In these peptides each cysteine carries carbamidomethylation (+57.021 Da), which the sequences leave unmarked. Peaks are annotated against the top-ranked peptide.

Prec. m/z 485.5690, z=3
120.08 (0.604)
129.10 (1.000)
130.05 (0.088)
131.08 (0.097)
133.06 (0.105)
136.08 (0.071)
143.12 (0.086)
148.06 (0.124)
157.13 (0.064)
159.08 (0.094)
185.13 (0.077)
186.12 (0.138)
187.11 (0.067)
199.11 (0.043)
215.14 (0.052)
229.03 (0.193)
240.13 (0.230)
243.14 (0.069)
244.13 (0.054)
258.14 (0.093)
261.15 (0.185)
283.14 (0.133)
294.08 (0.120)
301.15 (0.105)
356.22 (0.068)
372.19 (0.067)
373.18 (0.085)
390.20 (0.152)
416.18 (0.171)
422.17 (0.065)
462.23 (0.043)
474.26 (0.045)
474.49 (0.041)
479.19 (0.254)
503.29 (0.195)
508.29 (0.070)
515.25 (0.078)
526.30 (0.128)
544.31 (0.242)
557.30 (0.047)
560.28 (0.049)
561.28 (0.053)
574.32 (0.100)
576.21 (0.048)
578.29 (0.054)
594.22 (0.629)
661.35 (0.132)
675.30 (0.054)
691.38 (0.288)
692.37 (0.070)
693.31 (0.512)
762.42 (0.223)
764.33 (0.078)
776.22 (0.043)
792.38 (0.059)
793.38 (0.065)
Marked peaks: {"y2+ +DC": 294.08, "y3+ +K": 422.17, "y4+ +G": 479.19, "y5+ +D": 594.22, "y7+ +AV": 764.33, "b3+ +KNL": 356.22, "b5+ +ST": 544.31, "b6+ +F": 691.38, "b7+ +A": 762.42, "y5-H2O+": 576.21, "b5-H2O+": 526.30, "internal DGK": 301.15, "internal DGKD": 416.18, "imm(F)": 120.08}
Proposed peptide: KNLSTFAVDGKDC
How sure: 0.99
Close rivals: -
Modifications: only the fixed ones
Share of listed intensity explained: 37%
Protein match: Glutamine amidotransferase-like class 1 domain-containing protein 3, mitochondrial (GATD3, P0DPI2)
Residues: 141-153
Observed mass: 1453.685 Da
Stretches of unproven order: K1-L3, S4-T5, D12-C13
Likely also present: KFNTSDVSAIEKN (3+, m/z 484.92): y1+ 133.06, y2+ 261.15, y4+ 503.29, y5+ 574.32, b5+ 578.29, y6+ 661.35

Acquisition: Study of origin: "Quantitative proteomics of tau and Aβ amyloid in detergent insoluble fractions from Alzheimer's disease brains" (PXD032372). The sample analysed here came from Homo sapiens. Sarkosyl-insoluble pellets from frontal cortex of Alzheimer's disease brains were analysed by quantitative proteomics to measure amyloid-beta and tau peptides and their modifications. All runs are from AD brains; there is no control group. Sample details: material: frontal cortex; clinical group: Alzheimer's disease. The proteins had been digested by Lys-N. Spectra were recorded on Orbitrap Eclipse using HCD fragmentation.